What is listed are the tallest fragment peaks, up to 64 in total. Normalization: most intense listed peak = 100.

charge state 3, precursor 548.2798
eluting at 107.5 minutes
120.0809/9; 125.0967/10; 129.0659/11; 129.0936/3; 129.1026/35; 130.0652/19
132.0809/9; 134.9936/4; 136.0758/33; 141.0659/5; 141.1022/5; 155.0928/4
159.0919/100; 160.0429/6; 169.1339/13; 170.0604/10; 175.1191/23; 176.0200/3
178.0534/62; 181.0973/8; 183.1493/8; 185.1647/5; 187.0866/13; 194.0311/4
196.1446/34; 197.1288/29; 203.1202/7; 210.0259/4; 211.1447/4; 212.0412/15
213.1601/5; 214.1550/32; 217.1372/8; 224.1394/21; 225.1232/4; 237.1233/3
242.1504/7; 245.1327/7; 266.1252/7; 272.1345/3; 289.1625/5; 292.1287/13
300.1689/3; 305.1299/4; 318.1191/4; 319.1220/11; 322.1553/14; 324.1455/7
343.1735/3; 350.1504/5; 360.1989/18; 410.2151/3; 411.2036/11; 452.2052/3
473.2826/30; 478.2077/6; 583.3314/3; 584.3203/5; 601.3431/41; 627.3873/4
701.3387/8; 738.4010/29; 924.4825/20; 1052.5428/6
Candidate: QLWYQWHQIANR (firm)
PTMs: none
Theoretical neutral mass: 1641.8164 Da
Error: +0.7 ppm
Bonds covered: 9 of 11
Source protein: Uncharacterized protein (LtaPh_3313100, A0A640KRX4)
Measured neutral mass: 1641.818 Da
Assigned peaks:
imm(Y): 136.0758
imm(W): 159.0919
y1+: 175.1191
a2+: 214.1550
b2-H2O+: 224.1394
b2-NH3+: 225.1232
b2+: 242.1504
internal HQ: 266.1252
y2-NH3+: 272.1345
y2+: 289.1625
internal YQ: 292.1287
internal LW: 300.1689
internal WY-CO: 322.1553
internal WH: 324.1455
y3-NH3+: 343.1735
internal WY: 350.1504
y3+: 360.1989
b3-H2O+: 410.2151
b3-NH3+: 411.2036
internal QWH: 452.2052
y4+: 473.2826
internal WYQ: 478.2077
y5-NH3+: 584.3203
y5+: 601.3431
y10++: 701.3387
y6+: 738.4010
y7+: 924.4825
y8+: 1052.5428

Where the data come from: The study's record names Leishmania tarentolae and Trypanosoma cruzi cruzi. The protein sample was treated with trypsin for digestion. Setup: Q Exactive, HCD.